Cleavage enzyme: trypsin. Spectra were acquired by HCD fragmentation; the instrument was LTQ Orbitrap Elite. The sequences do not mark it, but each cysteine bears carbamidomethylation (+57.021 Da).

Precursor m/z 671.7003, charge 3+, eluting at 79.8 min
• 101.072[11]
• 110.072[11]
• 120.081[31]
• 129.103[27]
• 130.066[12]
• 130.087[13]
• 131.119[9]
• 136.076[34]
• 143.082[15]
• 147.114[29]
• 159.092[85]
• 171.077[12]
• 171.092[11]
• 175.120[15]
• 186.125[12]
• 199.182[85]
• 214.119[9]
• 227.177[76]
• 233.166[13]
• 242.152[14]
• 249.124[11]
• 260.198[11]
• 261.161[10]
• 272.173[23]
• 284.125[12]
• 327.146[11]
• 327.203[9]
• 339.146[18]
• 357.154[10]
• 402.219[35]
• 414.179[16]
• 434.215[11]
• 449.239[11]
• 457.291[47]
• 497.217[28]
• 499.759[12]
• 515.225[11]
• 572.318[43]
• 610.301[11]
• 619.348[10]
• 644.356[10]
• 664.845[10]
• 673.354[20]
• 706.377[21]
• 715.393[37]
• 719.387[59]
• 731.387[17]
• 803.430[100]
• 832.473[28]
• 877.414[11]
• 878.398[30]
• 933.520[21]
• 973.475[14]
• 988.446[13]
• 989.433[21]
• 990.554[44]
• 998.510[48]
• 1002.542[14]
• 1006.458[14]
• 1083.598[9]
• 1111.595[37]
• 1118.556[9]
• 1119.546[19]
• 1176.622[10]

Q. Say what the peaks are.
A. y1 +K at 147.114; y4 +NST at 449.239; y6 +GL at 619.348; y7 +S at 706.377; y8 +P at 803.430; y8²⁺ at 402.219; b2 +AA at 143.082; b5 +GPH at 434.215; b7 +PL at 644.356; b8 +A at 715.393; b11 +PEG at 998.510; b11²⁺ at 499.759; b12 +L at 1111.595; y1-H2O at 129.103; y1-NH3 at 130.087; a12 at 1083.598; internal PEG at 284.125; H immonium at 110.072

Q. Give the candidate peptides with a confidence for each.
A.
- AAGPHPLAPEGLVPSGLNSTK (99%)